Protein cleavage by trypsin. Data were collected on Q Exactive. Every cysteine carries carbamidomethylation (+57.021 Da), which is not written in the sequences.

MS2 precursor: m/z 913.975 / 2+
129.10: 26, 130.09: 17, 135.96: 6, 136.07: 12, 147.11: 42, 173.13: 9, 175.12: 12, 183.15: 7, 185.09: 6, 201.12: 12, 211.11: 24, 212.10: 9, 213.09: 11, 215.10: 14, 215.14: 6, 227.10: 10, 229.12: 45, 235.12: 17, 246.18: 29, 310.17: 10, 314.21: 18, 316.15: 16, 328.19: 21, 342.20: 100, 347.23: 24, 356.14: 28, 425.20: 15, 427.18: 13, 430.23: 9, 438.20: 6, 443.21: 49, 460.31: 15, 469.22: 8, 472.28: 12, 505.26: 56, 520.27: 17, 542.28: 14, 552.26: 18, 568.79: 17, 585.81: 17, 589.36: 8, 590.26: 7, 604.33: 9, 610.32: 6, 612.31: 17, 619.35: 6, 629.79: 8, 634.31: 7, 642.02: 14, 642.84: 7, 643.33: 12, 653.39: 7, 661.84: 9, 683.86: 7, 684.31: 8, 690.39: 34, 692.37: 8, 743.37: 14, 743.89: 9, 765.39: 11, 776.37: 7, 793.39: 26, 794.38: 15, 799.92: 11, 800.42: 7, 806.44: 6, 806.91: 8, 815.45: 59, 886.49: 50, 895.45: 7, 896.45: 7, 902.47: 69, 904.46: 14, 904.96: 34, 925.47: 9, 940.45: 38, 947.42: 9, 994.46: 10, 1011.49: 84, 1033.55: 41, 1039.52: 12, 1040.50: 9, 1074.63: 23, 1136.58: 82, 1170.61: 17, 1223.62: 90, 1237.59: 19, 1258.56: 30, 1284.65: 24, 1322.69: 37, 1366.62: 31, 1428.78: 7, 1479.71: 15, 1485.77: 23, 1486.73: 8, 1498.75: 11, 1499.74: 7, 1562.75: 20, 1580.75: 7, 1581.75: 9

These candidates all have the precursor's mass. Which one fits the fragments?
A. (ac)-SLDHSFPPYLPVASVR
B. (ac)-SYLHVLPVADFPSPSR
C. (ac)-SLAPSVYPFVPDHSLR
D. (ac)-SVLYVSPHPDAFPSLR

Answer: D
Matched b and y ions stand at 1 for A, 3 for B, 1 for C and 20 for D.

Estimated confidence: near certain, 99%
Fragment ions: 136.07 is Imm-Y; 175.12 is y1; 201.12 is a2; 211.11 is b2-H2O; 229.12 is b2; 314.21 is a3; 342.20 is b3; 472.28 is y4; 505.26 is b4; 520.27 is y9++; 568.79 is y10++; 604.33 is b5; 612.31 is y11++; 619.35 is y5; 661.84 is y12++; 690.39 is y6; 743.37 is y13++; 799.92 is y14++; 902.47 is y8; 904.96 is precursor-H2O++; 925.47 is b8; 1039.52 is y9; 1136.58 is y10; 1223.62 is y11; 1322.69 is y12